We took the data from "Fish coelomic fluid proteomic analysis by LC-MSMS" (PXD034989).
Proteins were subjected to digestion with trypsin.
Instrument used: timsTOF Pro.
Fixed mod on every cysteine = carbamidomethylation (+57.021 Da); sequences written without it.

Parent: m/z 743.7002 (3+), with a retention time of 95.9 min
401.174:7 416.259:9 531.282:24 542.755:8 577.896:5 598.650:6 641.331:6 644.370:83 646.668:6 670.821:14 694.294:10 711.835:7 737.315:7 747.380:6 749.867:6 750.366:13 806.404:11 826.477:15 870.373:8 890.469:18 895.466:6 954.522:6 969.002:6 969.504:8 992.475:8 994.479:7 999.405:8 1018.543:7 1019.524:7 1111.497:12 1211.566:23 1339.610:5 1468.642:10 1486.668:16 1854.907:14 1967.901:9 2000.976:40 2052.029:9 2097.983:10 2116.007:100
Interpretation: IDFNQLHDEVQM(+15.99)VLDQIR
Estimated confidence: very strong, 99%
Molecular formula: C96H153N27O32S
Calculated monoisotopic mass: 2228.0896 Da
Precursor mass error: -4.8 ppm
Share of listed intensity explained: 66%
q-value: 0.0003
Protein: Uncharacterized protein LOC113062365 (LOC113062365, A0A6P6LTY4)
Identified fragments: {"416.259": "y3", "531.282": "y4", "644.370": "y5", "749.867": "y12++", "806.404": "y13++", "826.477": "y7-CH4SO", "890.469": "y7", "992.475": "y16-NH3++", "1018.543": "y8", "1211.566": "b10", "1339.610": "b11", "1468.642": "b12-H2O", "1486.668": "b12", "2000.976": "y16", "2097.983": "y17-H2O", "2116.007": "y17"}